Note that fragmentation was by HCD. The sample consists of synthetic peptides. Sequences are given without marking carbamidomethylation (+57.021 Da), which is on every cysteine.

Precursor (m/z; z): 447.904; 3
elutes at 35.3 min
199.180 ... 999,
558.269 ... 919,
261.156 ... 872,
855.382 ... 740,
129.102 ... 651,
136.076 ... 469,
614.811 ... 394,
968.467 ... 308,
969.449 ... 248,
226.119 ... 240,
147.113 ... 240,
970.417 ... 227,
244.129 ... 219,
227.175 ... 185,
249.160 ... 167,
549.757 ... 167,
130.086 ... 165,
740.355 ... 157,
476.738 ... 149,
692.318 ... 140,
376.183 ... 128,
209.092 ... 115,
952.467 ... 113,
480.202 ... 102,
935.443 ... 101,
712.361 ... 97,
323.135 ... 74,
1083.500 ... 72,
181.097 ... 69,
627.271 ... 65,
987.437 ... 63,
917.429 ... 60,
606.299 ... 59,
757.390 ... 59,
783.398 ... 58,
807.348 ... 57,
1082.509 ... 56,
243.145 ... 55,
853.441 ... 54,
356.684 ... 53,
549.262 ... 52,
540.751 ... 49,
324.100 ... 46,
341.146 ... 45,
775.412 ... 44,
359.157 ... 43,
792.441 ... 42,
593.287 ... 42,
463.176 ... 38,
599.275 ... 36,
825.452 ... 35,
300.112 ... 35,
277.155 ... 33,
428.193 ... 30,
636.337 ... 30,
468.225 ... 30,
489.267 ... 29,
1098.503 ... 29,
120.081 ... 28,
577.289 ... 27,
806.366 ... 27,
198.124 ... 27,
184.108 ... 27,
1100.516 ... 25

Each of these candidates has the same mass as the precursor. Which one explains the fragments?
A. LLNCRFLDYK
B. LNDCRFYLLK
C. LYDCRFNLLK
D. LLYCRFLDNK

Choice D, LLYCRFLDNK. Tally of matched b and y ions: 4 for A, 4 for B, 6 for C and 12 for D.

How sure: 0.99
Ions assigned: 120.081 [imm. F] | 129.102 [y1-H2O+] | 130.086 [y1-NH3+] | 136.076 [imm. Y] | 147.113 [y1+] | 199.180 [a2+] | 227.175 [b2+] | 243.145 [y2-H2O+] | 244.129 [y2-NH3+] | 249.160 [int(LY-CO)] | 261.156 [y2+] | 277.155 [int(LY)] | 324.100 [int(YC)] | 359.157 [y3-NH3+] | 376.183 [y3+] | 468.225 [y7-NH3++] | 476.738 [y7++] | 480.202 [int(YCR)] | 489.267 [y4+] | 549.262 [y8-H2O++] | 549.757 [y8-NH3++] | 558.269 [y8++] | 577.289 [int(CRFL)] | 593.287 [int(LYCR)] | 606.299 [y9-NH3++] | 614.811 [y9++] | 627.271 [int(YCRF)] | 636.337 [y5+] | 775.412 [y6-NH3+] | 792.441 [y6+] | 853.441 [b6+] | 935.443 [y7-NH3+] | 952.467 [y7+] | 1098.503 [y8-NH3+]